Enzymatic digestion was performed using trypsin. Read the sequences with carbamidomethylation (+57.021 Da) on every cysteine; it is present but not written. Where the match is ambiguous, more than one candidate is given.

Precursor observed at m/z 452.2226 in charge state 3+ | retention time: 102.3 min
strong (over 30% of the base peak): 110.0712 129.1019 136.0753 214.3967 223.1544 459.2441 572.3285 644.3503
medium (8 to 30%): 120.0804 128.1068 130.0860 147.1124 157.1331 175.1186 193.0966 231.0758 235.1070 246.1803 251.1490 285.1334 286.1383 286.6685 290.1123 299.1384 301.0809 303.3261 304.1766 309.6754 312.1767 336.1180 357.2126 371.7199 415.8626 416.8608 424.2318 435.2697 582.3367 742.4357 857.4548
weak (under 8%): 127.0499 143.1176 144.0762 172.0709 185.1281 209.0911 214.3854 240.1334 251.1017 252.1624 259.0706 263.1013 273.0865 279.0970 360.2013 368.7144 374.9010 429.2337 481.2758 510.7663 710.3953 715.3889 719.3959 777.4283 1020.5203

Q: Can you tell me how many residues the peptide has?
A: The peptide has 11 residues.

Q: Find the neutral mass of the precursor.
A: 1353.646 Da = 3 × (m/z − 1.00728).

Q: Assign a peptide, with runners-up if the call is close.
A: NGYYDGLIFHR
Probability: 0.98

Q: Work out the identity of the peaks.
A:
| m/z | ion |
|---|---|
| 110.0712 | imm. H |
| 120.0804 | imm. F |
| 136.0753 | imm. Y |
| 144.0762 | a2 |
| 172.0709 | b2 |
| 175.1186 | y1 |
| 251.1017 | internal YD-CO |
| 279.0970 | internal YD |
| 285.1334 | internal FH |
| 286.1383 | internal DGL |
| 286.6685 | y4²⁺ |
| 312.1767 | y2 |
| 336.1180 | internal YDG |
| 371.7199 | y6²⁺ |
| 429.2337 | y7²⁺ |
| 459.2441 | y3 |
| 510.7663 | y8²⁺ |
| 572.3285 | y4 |
| 742.4357 | y6 |
| 857.4548 | y7 |
| 1020.5203 | y8 |

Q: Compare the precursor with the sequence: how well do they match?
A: Calculation gives m/z 452.2228, hence an error of -0.5 ppm.